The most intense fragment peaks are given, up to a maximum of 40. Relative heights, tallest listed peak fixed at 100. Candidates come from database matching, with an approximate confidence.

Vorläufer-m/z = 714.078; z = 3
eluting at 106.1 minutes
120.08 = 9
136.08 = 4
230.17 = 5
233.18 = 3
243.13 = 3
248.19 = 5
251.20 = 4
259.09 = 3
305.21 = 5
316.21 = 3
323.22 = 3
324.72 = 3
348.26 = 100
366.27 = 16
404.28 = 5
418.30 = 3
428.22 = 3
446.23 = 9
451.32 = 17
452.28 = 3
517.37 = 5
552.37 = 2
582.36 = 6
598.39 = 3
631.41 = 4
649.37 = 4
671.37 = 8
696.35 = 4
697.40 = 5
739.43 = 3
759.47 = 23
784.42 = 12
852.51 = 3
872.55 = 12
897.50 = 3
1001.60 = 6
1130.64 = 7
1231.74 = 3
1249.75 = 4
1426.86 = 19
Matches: {"(+304.21)-VLNQLEELLSDMK(+304.21)": 0.99}
Matched intensity: 31% | Bonds covered: 11 of 12 | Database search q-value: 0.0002 | Order taken from the database: S10-D11
Peak assignments: 305.21 -> intact tag; 404.28 -> b(1); 451.32 -> y(1); 517.37 -> b(2); 582.36 -> y(2); 631.41 -> b(3); 759.47 -> b(4); 784.42 -> y(4); 872.55 -> b(5); 897.50 -> y(5); 1001.60 -> b(6); 1130.64 -> b(7)

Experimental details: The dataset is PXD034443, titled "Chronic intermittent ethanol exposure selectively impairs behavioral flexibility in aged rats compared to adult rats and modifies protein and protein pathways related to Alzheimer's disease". In terms of species, the sample is from Rattus norvegicus. Recorded for this sample: material: hippocampus; time: aged (70 weeks old at start); tmt mix: ethanol gavage and water gavage rats; fraction: 12. Proteolysis was carried out with trypsin. Acquisition instrument: Q Exactive HF.